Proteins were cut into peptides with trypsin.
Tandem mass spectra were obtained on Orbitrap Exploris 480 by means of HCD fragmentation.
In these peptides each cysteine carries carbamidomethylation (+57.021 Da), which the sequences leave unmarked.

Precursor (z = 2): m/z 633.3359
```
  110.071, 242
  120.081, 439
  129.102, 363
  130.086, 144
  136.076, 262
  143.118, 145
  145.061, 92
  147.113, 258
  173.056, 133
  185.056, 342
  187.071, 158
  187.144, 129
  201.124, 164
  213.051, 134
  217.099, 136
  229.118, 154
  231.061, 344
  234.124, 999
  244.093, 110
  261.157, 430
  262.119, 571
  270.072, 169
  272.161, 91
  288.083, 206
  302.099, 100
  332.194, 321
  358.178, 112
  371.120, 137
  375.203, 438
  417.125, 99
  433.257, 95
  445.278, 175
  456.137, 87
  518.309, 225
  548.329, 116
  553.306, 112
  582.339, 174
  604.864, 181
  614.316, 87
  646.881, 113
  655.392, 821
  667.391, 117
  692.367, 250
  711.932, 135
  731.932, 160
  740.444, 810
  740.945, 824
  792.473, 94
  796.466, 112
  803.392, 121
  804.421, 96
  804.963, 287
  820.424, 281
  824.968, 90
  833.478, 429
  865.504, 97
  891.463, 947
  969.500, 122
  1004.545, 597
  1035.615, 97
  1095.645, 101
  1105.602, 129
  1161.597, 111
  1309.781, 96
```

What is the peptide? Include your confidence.
NFLAQTEALMK
Assignment confidence: 0.99

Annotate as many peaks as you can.
147.113 → y1
692.367 → y6
820.424 → y7
891.463 → y8
1004.545 → y9
262.119 → b2
375.203 → b3
129.102 → y1-H2O
130.086 → y1-NH3
803.392 → y7-NH3
358.178 → b3-NH3
234.124 → a2
120.081 → immonium F